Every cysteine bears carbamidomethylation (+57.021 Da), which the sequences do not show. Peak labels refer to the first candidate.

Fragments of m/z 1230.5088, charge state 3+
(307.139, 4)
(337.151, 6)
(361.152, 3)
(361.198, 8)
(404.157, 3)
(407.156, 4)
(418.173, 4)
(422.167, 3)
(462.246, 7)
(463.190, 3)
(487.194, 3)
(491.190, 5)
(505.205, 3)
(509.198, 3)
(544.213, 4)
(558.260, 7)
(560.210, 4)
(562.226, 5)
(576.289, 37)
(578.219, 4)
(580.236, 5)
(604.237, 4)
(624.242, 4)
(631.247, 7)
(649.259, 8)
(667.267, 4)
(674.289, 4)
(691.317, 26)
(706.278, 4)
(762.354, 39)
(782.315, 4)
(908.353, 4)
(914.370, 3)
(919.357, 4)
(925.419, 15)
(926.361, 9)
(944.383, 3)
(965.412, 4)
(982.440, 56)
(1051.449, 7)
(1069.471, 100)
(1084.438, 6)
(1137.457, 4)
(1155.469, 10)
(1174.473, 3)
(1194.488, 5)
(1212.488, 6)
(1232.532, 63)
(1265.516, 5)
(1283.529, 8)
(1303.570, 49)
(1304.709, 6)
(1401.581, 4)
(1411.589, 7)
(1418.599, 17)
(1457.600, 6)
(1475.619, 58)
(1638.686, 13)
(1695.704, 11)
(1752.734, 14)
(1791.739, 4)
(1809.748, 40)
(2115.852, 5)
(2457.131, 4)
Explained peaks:
361.198 y2+ +WR
462.246 y3+ +T
576.289 y4+ +N
691.317 y5+ +D
762.354 y6+ +A
925.419 y7+ +Y
982.440 y8+ +G
1069.471 y9+ +S
1232.532 y10+ +Y
1303.570 y11+ +A
1418.599 y12+ +D
1475.619 y13+ +G
1638.686 y14+ +Y
1695.704 y15+ +G
1752.734 y16+ +G
1809.748 y17+ +G
422.167 b5+
509.198 b6+ +S
667.267 b8+ +SA
944.383 b11+ +GGY
674.289 y5-NH3+
965.412 y8-NH3+
1401.581 y12-NH3+
1457.600 y13-H2O+
1791.739 y17-H2O+
404.157 b5-H2O+
491.190 b6-H2O+
578.219 b7-H2O+
649.259 b8-H2O+
706.278 b9-H2O+
926.361 b11-H2O+
1084.438 b13-H2O+
1155.469 b14-H2O+
1212.488 b15-H2O+
1283.529 b16-H2O+
1411.589 b18-H2O+
407.156 internal-YGDA
Possible identities:
1. GSGYGSSAGGYGTAGAGAGSGSYGGGYGDAYSGYADNTWR | 98%
PTMs: none
Molecular formula: C157H213N45O60
Theoretical neutral mass: 3688.4999 Da
Intensity explained: 85%
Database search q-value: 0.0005
Observed mass: 3688.505 Da

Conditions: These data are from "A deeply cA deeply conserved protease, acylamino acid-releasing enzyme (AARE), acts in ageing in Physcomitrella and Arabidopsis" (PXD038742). Digest: trypsin. The peptides were measured on Q Exactive.